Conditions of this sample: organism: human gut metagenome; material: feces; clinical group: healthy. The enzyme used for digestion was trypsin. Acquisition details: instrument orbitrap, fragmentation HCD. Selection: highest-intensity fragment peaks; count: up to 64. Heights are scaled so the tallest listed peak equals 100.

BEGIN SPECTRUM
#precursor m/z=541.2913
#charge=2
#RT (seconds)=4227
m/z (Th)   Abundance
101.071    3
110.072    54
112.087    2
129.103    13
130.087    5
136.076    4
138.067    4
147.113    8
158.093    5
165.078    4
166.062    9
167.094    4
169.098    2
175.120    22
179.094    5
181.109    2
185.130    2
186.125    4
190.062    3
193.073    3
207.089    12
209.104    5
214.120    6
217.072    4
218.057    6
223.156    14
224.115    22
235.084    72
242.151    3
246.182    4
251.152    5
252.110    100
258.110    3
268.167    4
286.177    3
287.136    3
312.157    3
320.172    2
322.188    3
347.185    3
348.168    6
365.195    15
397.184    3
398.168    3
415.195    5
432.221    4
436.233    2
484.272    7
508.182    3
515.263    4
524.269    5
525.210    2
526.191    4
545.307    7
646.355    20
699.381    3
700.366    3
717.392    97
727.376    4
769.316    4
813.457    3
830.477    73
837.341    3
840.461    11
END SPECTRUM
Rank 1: NHIATLQER - high, 99%
Formula: C45H76N16O15 | Monoisotopic mass: 1080.5676 Da | Precursor error: +0.4 ppm | Neutral mass: 1080.568 Da | Order not shown by the fragments: Q7-E8
Identified fragments: imm Q 101.071; imm H 110.072; imm R-NH3 112.087; y(1)-NH3 158.093; y(1) 175.120; internal IA 185.130; internal HI-CO 223.156; a(2) 224.115; b(2)-NH3 235.084; internal LQ 242.151; internal HI 251.152; b(2) 252.110; internal QE 258.110; internal IAT-H2O 268.167; internal IAT 286.177; y(2)-NH3 287.136; internal HIA 322.188; b(3)-H2O 347.185; b(3)-NH3 348.168; b(3) 365.195; y(3)-NH3 415.195; y(3) 432.221; b(4) 436.233; y(8) 2+ 484.272; y(4) 545.307; y(5) 646.355; y(6)-H2O 699.381; y(6)-NH3 700.366; y(6) 717.392; y(7)-NH3 813.457; y(7) 830.477